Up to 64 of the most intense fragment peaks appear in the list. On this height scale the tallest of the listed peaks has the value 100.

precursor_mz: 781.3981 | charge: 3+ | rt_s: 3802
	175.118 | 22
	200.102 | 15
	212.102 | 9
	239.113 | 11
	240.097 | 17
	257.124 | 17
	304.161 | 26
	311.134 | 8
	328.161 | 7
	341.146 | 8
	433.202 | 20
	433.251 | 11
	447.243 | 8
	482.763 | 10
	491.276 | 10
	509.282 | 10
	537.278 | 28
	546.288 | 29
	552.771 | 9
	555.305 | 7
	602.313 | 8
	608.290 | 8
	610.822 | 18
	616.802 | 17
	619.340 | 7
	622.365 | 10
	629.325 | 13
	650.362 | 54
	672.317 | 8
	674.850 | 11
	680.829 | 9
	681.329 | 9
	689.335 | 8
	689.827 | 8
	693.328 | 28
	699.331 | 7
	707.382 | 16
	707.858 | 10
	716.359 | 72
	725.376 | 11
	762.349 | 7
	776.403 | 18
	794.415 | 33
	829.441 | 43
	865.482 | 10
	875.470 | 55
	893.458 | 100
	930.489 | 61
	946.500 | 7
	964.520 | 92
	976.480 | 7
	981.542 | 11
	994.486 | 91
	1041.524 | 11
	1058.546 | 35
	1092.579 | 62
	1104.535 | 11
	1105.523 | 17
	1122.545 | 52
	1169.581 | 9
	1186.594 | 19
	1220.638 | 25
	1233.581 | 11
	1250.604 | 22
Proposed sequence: TGIQHIGSVAQQQTLSM[Oxidation]IEER [99%]
Mods: oxidation on M17 | Calculated monoisotopic mass: 2341.1696 Da | Precursor mass error: +1.2 ppm | Intensity explained: 79% | Bonds covered: 15 of 20 | Protein match: Uncharacterized protein (KIW84_073813, A0A9D4ZW25) | Residues: 189-209 | Organism: Pisum sativum | Measured neutral mass: 2341.172 Da
Labelled peaks:
964.52: b10
994.49: y8
716.36: y6-CH4SO
1092.58: b11
930.49: y8-CH4SO
875.47: b9-H2O
650.36: b6
1122.55: y9
829.44: y7-CH4SO
1058.55: y9-CH4SO
794.42: b8
546.29: y4
693.33: y5
537.28: b5
304.16: y2
1220.64: b12
1250.60: y10
175.12: y1
433.20: y3
610.82: b12++
776.40: b8-H2O
1105.52: y9-NH3
616.80: y10-H2O++
257.12: internal QQ
707.38: b7
200.10: internal AQ
629.33: y5-CH4SO
725.38: b14++
1104.54: y9-H2O
1233.58: y10-NH3
674.85: b13++
509.28: a5
622.37: a6
482.76: b10++
552.77: y9-H2O++
681.33: y11-H2O++ isotope
680.83: y11-H2O++
447.24: b9++
602.31: b12-NH3++
328.16: internal AQQ
976.48: y8-H2O
762.35: y6-H2O

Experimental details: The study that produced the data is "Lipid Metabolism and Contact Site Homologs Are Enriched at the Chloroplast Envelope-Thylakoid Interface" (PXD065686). The sample is from Lathyrus oleraceus. Proteolytic enzyme: trypsin. The mass spectrometer was Orbitrap Eclipse.